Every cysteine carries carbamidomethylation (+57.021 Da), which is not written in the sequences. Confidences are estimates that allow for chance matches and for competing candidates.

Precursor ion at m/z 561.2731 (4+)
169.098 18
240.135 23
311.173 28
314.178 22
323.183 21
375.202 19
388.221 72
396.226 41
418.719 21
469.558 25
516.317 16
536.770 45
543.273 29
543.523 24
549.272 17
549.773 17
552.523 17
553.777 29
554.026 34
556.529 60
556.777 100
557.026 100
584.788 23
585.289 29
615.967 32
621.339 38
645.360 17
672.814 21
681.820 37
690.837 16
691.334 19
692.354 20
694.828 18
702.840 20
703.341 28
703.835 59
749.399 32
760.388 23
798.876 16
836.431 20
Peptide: unassigned
Observed mass: 2241.063 Da

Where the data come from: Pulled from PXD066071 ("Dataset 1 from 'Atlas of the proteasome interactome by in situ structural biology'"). The sample was prepared from Homo sapiens. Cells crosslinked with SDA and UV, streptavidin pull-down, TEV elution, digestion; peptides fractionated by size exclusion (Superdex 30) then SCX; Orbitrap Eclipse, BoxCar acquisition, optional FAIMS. Sample details: treatment: in situ SDA crosslinking with UV; fraction: SEC fraction 8. Digested with trypsin. The data come from Orbitrap Eclipse.